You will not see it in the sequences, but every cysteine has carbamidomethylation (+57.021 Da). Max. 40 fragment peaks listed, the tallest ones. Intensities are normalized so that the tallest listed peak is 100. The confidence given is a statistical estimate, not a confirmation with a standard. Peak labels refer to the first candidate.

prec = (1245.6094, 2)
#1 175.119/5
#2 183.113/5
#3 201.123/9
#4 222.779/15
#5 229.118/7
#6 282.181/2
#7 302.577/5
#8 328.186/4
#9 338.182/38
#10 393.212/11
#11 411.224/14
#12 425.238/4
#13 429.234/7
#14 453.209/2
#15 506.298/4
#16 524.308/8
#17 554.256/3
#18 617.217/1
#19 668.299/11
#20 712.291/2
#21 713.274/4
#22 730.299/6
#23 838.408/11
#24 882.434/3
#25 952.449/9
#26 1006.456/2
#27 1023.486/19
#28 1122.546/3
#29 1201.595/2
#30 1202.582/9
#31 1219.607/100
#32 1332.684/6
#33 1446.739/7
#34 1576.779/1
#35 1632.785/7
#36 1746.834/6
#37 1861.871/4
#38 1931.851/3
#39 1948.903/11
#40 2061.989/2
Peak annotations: 175.119 (y1 +R) | 338.182 (y2 +Y) | 453.209 (y3 +D) | 554.256 (y4 +T) | 668.299 (y5 +N) | 838.408 (y7 +GI) | 952.449 (y8 +N) | 1023.486 (y9 +A) | 1122.546 (y10 +V) | 1219.607 (y11 +P) | 1332.684 (y12 +I) | 1446.739 (y13 +N) | 1632.785 (y15 +GE) | 1746.834 (y16 +N) | 1861.871 (y17 +D) | 1948.903 (y18 +S) | 2061.989 (y19 +I) | 229.118 (b2 +EV) | 328.186 (b3 +V) | 429.234 (b4 +T) | 1006.456 (y9-NH3) | 1201.595 (y11-H2O) | 1202.582 (y11-NH3) | 1931.851 (y18-NH3) | 411.224 (b4-H2O) | 524.308 (b5-H2O) | 201.123 (a2)
Likeliest peptide: EVVTISDNGENIPVANGINTDYR
Probability: 0.99
Modified residues: none
Formula: C105H168N30O40
Calculated monoisotopic mass: 2489.2034 Da
Error: +0.3 ppm
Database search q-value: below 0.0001
Taxon: Cajanus cajan
Precursor neutral mass: 2489.204 Da
Residues whose order the peaks leave open: E1-V2, G9-E10, G17-I18

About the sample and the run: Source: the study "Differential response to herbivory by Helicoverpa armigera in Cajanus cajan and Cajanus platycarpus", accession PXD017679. Organism of origin: Cajanus cajan. Experimental condition: material: leaf. Digestion enzyme: trypsin. MS used: Q Exactive HF.